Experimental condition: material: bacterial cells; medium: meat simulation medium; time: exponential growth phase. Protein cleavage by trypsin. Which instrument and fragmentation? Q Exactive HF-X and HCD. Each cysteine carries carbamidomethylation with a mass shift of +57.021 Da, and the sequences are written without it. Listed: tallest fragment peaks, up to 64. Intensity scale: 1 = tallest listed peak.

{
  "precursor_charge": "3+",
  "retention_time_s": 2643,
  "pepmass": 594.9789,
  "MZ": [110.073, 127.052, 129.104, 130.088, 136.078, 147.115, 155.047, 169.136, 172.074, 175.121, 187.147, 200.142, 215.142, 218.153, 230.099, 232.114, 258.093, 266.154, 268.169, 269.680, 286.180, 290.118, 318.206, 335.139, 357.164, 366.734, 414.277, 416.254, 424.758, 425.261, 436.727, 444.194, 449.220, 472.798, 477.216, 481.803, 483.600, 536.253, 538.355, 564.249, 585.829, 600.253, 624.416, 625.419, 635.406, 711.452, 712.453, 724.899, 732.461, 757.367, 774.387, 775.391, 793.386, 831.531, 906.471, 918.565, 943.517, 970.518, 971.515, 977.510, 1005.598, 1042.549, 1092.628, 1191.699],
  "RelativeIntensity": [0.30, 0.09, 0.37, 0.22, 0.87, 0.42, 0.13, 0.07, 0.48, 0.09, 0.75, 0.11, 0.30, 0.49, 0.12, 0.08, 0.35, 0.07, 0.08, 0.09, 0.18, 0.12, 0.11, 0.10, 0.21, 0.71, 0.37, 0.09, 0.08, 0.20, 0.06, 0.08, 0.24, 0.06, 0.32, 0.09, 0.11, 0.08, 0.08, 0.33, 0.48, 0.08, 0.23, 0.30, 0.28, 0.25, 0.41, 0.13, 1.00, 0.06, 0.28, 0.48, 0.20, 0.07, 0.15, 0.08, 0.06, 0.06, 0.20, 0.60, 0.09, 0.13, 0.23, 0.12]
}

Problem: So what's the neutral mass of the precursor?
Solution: 1781.915 Da, obtained as 3 × (m/z − 1.00728).

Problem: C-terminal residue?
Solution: Arginine, i.e. R.

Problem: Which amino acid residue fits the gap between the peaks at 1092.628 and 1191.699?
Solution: Gap of 99.071 observed, consistent with residue mass 99.068 for valine (V).

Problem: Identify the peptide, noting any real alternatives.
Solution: {"GNYPCVSSSVPPHLLR": 0.99}

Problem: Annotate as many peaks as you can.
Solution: [(175.121, "y1"), (538.355, "y4"), (269.680, "y4++"), (635.406, "y5"), (318.206, "y5++"), (732.461, "y6"), (366.734, "y6++"), (831.531, "y7"), (918.565, "y8"), (1005.598, "y9"), (1092.628, "y10"), (1191.699, "y11"), (724.899, "y13++"), (483.600, "y13+++"), (172.074, "b2"), (335.139, "b3"), (155.047, "b2-NH3"), (357.164, "internal-PCV"), (444.194, "internal-PCVS"), (110.073, "imm. H"), (136.078, "imm. Y")]